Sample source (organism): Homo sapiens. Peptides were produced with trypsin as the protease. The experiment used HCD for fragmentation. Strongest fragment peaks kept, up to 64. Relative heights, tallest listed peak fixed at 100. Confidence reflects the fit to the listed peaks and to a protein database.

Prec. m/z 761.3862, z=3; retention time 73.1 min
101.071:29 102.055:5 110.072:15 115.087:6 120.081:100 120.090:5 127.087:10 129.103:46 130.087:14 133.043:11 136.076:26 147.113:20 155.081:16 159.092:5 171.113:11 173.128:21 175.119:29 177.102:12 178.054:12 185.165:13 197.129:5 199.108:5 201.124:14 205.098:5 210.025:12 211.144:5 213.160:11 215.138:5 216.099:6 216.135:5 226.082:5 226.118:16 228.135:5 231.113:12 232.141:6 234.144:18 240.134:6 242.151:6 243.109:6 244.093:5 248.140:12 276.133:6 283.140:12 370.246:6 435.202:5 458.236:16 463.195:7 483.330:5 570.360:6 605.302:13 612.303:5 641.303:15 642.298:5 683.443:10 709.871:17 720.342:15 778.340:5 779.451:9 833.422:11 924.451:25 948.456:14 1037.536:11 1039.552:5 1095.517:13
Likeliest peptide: KQLLSLTNQC(cam)FDIEEEVSK with an M+1 precursor
Reliability: 90%
Calculated monoisotopic mass: 2280.1308 Da
Bond coverage: 10 of 18
Organism: Homo sapiens
Stretches of unproven order: K1-L3, T7-C10, E14-V17
Fragment assignments: 120.081 [b2-H2O(2+)], 129.103 [y1-H2O], 101.071 [immonium Q], 147.113 [y1], 234.144 [y2], 720.342 [y6], 948.456 [y8], 130.087 [y1-NH3], 1095.517 [y9], 833.422 [y7], 133.043 [immonium C(cam)], 683.443 [b6], 240.134 [b2-NH3], 370.246 [b3], 570.360 [b5], 483.330 [b4], 216.135 [y2-H2O], 102.055 [immonium E]